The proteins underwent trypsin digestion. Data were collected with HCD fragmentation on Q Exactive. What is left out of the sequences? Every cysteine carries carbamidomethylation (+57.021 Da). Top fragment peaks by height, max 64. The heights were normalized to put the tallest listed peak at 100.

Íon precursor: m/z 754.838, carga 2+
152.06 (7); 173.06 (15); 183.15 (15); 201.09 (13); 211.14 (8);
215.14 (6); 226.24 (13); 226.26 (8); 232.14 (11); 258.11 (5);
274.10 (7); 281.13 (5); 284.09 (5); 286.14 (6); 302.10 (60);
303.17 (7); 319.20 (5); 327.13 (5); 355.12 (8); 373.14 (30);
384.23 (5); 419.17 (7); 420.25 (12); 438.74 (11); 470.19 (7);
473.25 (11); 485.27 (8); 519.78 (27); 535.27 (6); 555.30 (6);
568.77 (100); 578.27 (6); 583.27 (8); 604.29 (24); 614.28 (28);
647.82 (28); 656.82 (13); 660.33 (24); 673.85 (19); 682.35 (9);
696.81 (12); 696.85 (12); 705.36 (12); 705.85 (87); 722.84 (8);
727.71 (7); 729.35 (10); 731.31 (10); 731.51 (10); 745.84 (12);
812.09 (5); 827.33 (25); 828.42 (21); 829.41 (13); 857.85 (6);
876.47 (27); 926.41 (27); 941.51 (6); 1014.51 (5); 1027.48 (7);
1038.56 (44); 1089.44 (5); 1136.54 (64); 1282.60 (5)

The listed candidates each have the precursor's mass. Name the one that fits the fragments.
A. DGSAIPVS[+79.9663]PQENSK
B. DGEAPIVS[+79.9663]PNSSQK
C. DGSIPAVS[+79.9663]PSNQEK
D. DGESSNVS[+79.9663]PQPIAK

Best fit: B

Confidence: confident, 98%
Explained peaks: 173.06 b(2), 183.15 internal-PI-CO, 201.09 internal-EA, 211.14 internal-PI, 258.11 internal-GEA, 274.10 a(3), 284.09 b(3)-H2O, 302.10 b(3), 355.12 b(4)-H2O, 373.14 b(4), 470.19 b(5), 519.78 y(10)-H3PO4++, 555.30 y(11)-H3PO4++, 568.77 y(10)++, 583.27 b(6), 604.29 y(11)++, 660.33 y(6), 682.35 b(7), 705.85 parent-H3PO4++, 729.35 y(7)-H3PO4, 745.84 parent-H2O++, 827.33 y(7), 828.42 y(8)-H3PO4, 926.41 y(8), 941.51 y(9)-H3PO4, 1038.56 y(10)-H3PO4, 1136.54 y(10)